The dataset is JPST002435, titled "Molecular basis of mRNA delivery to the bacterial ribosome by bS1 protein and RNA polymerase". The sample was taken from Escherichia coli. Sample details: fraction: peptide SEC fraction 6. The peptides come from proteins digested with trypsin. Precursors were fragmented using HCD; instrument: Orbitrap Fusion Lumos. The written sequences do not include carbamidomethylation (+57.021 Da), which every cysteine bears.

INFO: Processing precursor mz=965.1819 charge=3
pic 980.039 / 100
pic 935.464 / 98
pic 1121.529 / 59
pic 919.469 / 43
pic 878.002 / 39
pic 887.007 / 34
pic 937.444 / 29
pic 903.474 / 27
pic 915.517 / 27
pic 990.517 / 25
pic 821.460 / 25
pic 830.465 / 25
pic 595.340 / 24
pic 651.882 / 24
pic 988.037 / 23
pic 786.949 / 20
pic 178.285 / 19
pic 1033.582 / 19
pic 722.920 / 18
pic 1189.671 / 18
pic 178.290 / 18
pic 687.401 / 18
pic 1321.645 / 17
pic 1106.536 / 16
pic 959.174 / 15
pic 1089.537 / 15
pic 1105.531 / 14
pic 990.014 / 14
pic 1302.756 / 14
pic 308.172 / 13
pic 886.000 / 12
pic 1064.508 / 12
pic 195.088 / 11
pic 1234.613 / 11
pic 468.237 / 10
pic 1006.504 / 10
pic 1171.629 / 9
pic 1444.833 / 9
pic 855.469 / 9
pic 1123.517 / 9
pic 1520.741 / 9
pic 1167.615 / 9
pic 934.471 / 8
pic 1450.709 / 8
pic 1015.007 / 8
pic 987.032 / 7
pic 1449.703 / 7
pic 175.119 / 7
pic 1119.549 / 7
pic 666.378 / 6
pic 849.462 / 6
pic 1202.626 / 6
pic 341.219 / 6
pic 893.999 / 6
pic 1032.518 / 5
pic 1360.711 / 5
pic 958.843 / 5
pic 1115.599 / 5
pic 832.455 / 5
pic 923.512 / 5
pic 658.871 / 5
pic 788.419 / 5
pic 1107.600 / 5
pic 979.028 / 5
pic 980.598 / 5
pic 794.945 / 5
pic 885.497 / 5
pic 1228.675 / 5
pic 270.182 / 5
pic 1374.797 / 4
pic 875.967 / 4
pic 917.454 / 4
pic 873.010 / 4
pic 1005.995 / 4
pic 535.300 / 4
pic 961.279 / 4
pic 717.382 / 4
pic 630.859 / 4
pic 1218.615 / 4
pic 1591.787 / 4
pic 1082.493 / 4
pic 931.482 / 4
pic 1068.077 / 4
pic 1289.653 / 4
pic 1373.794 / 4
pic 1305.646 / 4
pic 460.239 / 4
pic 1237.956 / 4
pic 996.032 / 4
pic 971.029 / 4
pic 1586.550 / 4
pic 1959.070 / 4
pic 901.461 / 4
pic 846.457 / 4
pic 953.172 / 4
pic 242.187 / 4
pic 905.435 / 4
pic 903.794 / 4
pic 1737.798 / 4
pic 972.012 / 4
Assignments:
y1 +R: 175.119
y8: 935.464
y8 2+: 468.237
y9 +E: 1064.508
y10 +G: 1121.529
y11 +I: 1234.613
y12 +S: 1321.645
y13 +Q: 1449.703
y14 +A: 1520.741
y15 +A: 1591.787
b2 +GH: 195.088
b3 +I: 308.172
b5 +IN: 535.300
b8 +KGE: 849.462
b10 +AI: 1033.582
b12 +GV: 1189.671
b12 2+: 595.340
b13 +I: 1302.756
b13 2+: 651.882
b14 +A: 1373.794
b14 2+: 687.401
b15 +A: 1444.833
b15 2+: 722.920
b16 2+ +Q: 786.949
b17 2+ +S: 830.465
b18 2+ +I: 887.007
b19 2+ +G: 915.517
b20 +E: 1959.070
b20 2+: 980.039
b23 2+ +PGT: 1107.600
b24 2+ +Q: 1171.629
y8-H2O: 917.454
b9-NH3: 903.474
b17-H2O 2+: 821.460
b18-H2O 2+: 878.002
b20-H2O 2+: 971.029
precursor-H2O 3+: 959.174
internal-IGV: 270.182
internal-IIN: 341.219
b14 M+1: 1374.797
y13 M+1: 1450.709
Candidates, best first:
1) GHIINKGEAIGVIAAQSIGEPGTQLTM[+31.9898]R (confidence 85%)
PTMs: dioxidation on M27
Formula: C123H209N37O41S
Precursor mass error: +3.8 ppm
Explained intensity: 62%
Backbone bonds with an ion: 17 of 27
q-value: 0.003
Protein: DNA-directed RNA polymerase subunit beta' (rpoC, P0A8T8)
Position in protein: 906-933
Taxon: Escherichia coli